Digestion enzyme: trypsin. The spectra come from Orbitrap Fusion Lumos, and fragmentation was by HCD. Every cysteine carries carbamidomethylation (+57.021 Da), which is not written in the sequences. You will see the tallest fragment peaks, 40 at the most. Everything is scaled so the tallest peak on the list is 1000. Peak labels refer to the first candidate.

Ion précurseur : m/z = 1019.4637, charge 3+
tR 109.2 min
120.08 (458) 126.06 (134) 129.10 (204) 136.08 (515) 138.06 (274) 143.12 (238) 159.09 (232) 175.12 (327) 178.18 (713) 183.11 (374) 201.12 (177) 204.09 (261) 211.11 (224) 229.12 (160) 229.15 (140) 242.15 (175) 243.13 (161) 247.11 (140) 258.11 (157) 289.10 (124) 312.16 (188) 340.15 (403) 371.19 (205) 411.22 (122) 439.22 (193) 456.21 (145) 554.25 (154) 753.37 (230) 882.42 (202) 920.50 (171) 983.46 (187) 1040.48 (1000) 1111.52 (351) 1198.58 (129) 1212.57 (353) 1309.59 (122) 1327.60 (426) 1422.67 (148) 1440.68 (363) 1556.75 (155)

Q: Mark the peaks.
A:
- 175.12: y1
- 753.37: y6
- 882.42: y7
- 983.46: y8
- 1040.48: y9
- 1111.52: y10
- 1212.57: y11
- 1327.60: y12
- 1440.68: y13
- 211.11: b2
- 340.15: b3
- 439.22: b4
- 554.25: b5
- 1422.67: y13-H2O
- 183.11: a2
- 312.16: a3
- 411.22: a4
- 201.12: internal VE-CO
- 229.12: internal VE
- 243.13: internal LE
- 258.11: internal EQ
- 289.10: internal CQ
- 120.08: Imm-F

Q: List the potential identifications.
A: (pyro)-QVEVDCQQCMLEILDTAGTEQFTAMR
Probability correct: 99%